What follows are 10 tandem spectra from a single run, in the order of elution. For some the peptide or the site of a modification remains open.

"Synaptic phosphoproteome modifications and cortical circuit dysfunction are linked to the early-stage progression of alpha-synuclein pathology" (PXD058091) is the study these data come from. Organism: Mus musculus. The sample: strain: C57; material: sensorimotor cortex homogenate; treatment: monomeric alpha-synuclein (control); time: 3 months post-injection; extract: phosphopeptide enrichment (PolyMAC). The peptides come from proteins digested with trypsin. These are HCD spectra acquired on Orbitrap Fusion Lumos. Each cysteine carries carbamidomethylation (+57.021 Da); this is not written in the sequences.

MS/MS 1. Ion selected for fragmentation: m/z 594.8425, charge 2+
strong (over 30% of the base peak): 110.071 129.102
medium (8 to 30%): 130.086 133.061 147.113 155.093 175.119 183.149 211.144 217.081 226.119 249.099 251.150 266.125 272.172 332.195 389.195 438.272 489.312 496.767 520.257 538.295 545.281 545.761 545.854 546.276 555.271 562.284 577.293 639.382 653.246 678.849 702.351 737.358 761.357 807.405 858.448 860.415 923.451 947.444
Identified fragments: 129.102 = y1-18, 130.086 = y1-17, 147.113 = y1, 183.149 = a2, 211.144 = b2, 489.312 = y9-98^2, 538.295 = y9^2, 545.854 = parent-98^2, 639.382 = y6-98, 737.358 = y6
Suggested sequence: IPLKPS[Phospho]PTKK, 0.75; IPLKPSPT[Phospho]KK, 0.15
Too few site-determining ions to place the modification firmly.
Neutral mass: 1187.670 Da

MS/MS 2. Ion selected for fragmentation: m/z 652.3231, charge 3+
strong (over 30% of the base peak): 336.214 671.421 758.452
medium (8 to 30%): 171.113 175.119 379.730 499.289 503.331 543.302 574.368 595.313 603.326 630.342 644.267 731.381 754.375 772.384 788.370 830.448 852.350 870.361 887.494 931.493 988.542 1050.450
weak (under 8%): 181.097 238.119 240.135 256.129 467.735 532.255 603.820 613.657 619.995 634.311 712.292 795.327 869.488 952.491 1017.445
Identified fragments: 175.119 = y1, 238.119 = internal-TGP-18, 256.129 = internal-TGP, 336.214 = y6^2, 379.730 = y7^2, 499.289 = b5-98, 503.331 = y4, 543.302 = y10^2, 574.368 = y5, 671.421 = y6, 712.292 = b6, 758.452 = y7, 772.384 = b8-98, 795.327 = b7-18, 852.350 = b8-18, 869.488 = y8-18, 870.361 = b8, 887.494 = y8, 988.542 = y9, 1050.450 = b10-18
Suggested sequence: KS[Phospho]TSIDTGPTESPASLKR, 0.45; KSTS[Phospho]IDTGPTESPASLKR, 0.35; KST[Phospho]SIDTGPTESPASLKR, 0.15
Too few site-determining ions to place the modification firmly.
Neutral mass: 1953.947 Da

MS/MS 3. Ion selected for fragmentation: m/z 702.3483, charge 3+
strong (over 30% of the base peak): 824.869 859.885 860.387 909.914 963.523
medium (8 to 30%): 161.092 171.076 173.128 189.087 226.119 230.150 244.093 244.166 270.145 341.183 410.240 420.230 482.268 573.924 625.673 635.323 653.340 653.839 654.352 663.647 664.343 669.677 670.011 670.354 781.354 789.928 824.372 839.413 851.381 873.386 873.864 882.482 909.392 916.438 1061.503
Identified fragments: 244.093 = b2, 244.166 = y2, 410.240 = y4-98, 482.268 = y9-98^2, 669.677 = parent-98^3, 670.011 = parent-98^3 iso1, 789.928 = y15-98^2, 839.413 = b16-17^2, 860.387 = y7-17, 882.482 = y17-98^2, 916.438 = b9, 963.523 = y9-98, 1061.503 = y9
Suggested sequence: DQGKSEGITKPSLQQPS[Phospho]PK, 0.90
Modified residues: phosphorylation on S17
Formula: C86H146N25O34P
Neutral mass: 2104.023 Da

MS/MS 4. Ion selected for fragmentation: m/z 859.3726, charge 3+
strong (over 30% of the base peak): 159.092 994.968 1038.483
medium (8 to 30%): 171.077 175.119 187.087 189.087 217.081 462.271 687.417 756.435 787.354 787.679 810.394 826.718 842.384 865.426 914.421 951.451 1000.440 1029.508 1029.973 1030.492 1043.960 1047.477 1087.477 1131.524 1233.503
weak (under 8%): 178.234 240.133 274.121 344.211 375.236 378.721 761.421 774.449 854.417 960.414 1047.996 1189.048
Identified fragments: 159.092 = W immonium, 175.119 = y1, 189.087 = a2, 217.081 = b2, 274.121 = internal-WS, 344.211 = y6^2, 375.236 = y3, 378.721 = y7-98^2, 462.271 = y4, 687.417 = y6, 756.435 = y7-98, 826.718 = parent-98^3, 854.417 = y7, 865.426 = y17-98^2, 914.421 = y17^2, 951.451 = y19-98^2, 994.968 = y20-98^2, 1000.440 = y19^2, 1038.483 = y21-98^2, 1043.960 = y20^2, 1087.477 = y21^2, 1131.524 = y22-98^2, 1189.048 = y23-98^2
Suggested sequence: TDWSSGDASRPSSDSADS[Phospho]PKSSLR, 0.85
Modified residues: phosphorylation on S18
Formula: C100H159N32O46P
Neutral mass: 2575.096 Da

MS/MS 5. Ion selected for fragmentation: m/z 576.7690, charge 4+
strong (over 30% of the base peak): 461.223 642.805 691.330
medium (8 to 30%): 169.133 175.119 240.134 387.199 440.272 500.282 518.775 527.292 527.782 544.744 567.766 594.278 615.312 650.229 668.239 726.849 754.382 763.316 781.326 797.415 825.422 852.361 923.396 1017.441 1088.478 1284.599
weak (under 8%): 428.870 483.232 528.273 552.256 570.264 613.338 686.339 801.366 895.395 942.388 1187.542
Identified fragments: 175.119 = y1, 240.134 = internal-AAP, 428.870 = y11^3, 440.272 = y3, 461.223 = y12^3, 483.232 = b4-98, 544.744 = y9^2, 570.264 = b5-98, 594.278 = y10^2, 642.805 = y11^2, 650.229 = b5-18, 668.239 = b5, 686.339 = y5, 691.330 = y12^2, 726.849 = y13^2, 754.382 = b7-98, 763.316 = b6-18, 781.326 = b6, 801.366 = y6, 825.422 = b8-98, 852.361 = b7, 923.396 = b8, 1017.441 = y8, 1088.478 = y9, 1187.542 = y10, 1284.599 = y11
Suggested sequence: RQS[Phospho]ESIAAPPVASEDMDKHR, 0.98
Modified residues: phosphorylation on S3
Formula: C91H151N30O36PS
Neutral mass: 2303.047 Da

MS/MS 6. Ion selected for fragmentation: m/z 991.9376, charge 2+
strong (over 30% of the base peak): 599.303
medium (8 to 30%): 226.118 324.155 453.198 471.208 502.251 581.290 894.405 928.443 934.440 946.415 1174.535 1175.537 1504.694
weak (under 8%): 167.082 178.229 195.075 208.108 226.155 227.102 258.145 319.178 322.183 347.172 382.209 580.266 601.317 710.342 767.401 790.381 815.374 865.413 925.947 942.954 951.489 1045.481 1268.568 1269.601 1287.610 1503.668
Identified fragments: 226.155 = internal-PK, 227.102 = internal-EP, 258.145 = y2-18, 324.155 = internal-EPP, 382.209 = b4-98, 453.198 = internal-EPPE, 502.251 = y4, 581.290 = y5-18, 599.303 = y5, 710.342 = y6-18, 815.374 = y7, 942.954 = parent-98^2, 946.415 = y8, 1045.481 = y9, 1174.535 = y10, 1175.537 = y10 iso1, 1269.601 = y11-18, 1287.610 = y11, 1503.668 = y13
Suggested sequence: SS[Phospho]PKSEIEVMSEPPEEK, 0.50; S[Phospho]SPKSEIEVMSEPPEEK, 0.45
Too few site-determining ions to place the modification firmly.
Neutral mass: 1981.861 Da

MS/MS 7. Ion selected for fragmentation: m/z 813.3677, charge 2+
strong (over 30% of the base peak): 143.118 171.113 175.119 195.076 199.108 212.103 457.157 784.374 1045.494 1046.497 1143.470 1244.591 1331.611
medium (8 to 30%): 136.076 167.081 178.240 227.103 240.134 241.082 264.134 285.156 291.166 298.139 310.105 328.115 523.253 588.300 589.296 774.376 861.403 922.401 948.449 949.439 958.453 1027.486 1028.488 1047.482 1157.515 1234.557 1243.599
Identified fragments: 143.118 = a2, 171.113 = b2, 285.156 = b3, 291.166 = y3, 523.253 = y10-98^2, 588.300 = y6-98, 774.376 = y7-98, 861.403 = y8-98, 948.449 = y9-98, 1045.494 = y10-98, 1046.497 = y10-98 iso1, 1143.470 = y10, 1243.599 = y12-98
Suggested sequence: AVNPTPSSWS[Phospho]LDSGK, 0.90; AVNPTPSSWSLDS[Phospho]GK, 0.10
Too few site-determining ions to place the modification firmly.
Modified residues: phosphorylation on S10
Formula: C67H105N18O27P
Neutral mass: 1624.721 Da

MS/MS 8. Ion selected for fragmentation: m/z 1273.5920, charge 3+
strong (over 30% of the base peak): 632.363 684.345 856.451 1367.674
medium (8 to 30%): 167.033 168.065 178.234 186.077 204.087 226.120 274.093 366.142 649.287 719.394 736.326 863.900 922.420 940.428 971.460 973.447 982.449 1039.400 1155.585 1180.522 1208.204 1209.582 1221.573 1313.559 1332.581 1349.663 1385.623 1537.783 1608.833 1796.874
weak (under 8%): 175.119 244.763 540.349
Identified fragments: 226.120 = internal-GPA, 632.363 = y6, 684.345 = y13^2, 719.394 = y7, 856.451 = y8, 940.428 = b9-98, 971.460 = y9, 1155.585 = y11, 1313.559 = b12-18, 1332.581 = b26^2, 1349.663 = y13-18, 1367.674 = y13, 1537.783 = y15, 1608.833 = y16, 1796.874 = y18
Suggested sequence: ELCSGPARS[Phospho]PPVAMETASTGMAAVPDALDHSPSSTLK, 0.70; ELCS[Phospho]GPARSPPVAMETASTGMAAVPDALDHSPSSTLK, 0.10
Too few site-determining ions to place the modification firmly.
Neutral mass: 3817.754 Da

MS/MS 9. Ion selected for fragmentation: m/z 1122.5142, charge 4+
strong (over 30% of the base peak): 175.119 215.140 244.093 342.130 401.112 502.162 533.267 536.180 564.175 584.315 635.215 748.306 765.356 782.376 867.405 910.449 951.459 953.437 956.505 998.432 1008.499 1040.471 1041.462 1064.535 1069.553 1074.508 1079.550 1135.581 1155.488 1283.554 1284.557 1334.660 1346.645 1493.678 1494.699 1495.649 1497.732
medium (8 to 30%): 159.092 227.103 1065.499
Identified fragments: 175.119 = y1, 215.140 = a2, 342.130 = internal-PED, 502.162 = internal-PEDC, 533.267 = y4, 765.356 = y6, 953.437 = y8, 1040.471 = y9, 1064.535 = b20-18^2, 1155.488 = y10, 1283.554 = y11, 1284.557 = y11 iso1, 1493.678 = y13
Suggested sequence: EIAS[Phospho]PSSPVKVEVTITDQALESMPEDCPIQDSSTTMQTER, 0.30; EIASPSS[Phospho]PVKVEVTITDQALESMPEDCPIQDSSTTMQTER, 0.20; EIASPS[Phospho]SPVKVEVTITDQALESMPEDCPIQDSSTTMQTER, 0.05
Too few site-determining ions to place the modification firmly.
Neutral mass: 4486.028 Da

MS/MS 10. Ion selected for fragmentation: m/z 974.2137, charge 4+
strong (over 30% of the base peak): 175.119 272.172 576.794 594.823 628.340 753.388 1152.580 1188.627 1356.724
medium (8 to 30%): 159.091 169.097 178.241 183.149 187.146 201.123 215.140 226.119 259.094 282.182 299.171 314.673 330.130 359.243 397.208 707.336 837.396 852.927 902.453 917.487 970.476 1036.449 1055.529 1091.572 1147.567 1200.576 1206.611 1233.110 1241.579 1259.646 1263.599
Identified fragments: 159.091 = W immonium, 175.119 = y1, 187.146 = a2, 201.123 = internal-IS, 215.140 = b2, 259.094 = internal-EE, 299.171 = internal-QVA, 314.673 = y6^2, 330.130 = internal-EEA, 359.243 = y3, 397.208 = internal-PTTP, 576.794 = y11^2, 628.340 = y6, 707.336 = b6, 852.927 = y17-98^2, 1036.449 = b9, 1055.529 = y10, 1152.580 = y11, 1263.599 = y24-17^2
Suggested sequence: TLYEEAEEASDISQQVANLAIS[Phospho]PTTPGPSWPGDALR, 0.50; TLYEEAEEASDIS[Phospho]QQVANLAISPTTPGPSWPGDALR, 0.15; TLYEEAEEAS[Phospho]DISQQVANLAISPTTPGPSWPGDALR, 0.10; TLYEEAEEASDISQQVANLAISPTT[Phospho]PGPSWPGDALR, 0.05
Too few site-determining ions to place the modification firmly.
Neutral mass: 3892.826 Da